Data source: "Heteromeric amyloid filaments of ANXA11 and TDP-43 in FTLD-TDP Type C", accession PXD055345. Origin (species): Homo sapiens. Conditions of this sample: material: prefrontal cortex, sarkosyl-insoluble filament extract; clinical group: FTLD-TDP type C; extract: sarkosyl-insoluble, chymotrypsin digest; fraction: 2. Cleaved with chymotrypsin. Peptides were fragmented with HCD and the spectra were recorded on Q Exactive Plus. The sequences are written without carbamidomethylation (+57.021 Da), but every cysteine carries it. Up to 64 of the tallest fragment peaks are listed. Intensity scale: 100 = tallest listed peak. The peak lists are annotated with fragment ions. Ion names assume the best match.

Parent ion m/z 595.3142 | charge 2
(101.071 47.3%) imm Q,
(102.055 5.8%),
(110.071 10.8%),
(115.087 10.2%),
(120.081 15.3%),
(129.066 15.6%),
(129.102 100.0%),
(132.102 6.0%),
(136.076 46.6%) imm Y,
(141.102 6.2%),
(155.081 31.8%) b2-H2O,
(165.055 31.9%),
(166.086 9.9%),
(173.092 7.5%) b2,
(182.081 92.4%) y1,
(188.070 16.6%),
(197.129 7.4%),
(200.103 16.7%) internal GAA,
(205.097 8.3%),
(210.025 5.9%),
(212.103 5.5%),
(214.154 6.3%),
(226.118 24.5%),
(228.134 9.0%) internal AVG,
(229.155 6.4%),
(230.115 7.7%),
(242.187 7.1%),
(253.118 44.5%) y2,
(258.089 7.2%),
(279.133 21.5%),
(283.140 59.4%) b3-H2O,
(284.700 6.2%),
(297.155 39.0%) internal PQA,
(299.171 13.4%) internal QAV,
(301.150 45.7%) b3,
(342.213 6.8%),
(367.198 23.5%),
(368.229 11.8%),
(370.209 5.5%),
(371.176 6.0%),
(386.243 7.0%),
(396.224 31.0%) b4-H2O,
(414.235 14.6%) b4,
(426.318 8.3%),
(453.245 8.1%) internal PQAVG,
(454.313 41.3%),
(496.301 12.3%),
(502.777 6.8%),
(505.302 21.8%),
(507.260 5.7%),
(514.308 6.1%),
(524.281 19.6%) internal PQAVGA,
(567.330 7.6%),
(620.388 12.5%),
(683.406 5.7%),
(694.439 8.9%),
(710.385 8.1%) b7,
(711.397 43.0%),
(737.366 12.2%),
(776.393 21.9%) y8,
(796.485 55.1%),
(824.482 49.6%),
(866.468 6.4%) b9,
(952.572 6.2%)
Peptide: ATQIPQAVGAAY, probability 0.99
Precursor error: -0.0 ppm; Share of listed intensity explained: 44%; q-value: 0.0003; From protein: 2-oxoisovalerate dehydrogenase subunit alpha, mitochondrial (BCKDHA, P12694); Protein positions: 210-221; Observed mass: 1188.614 Da; Residues the ladder does not order: A1-T2, P5-A7, V8-G9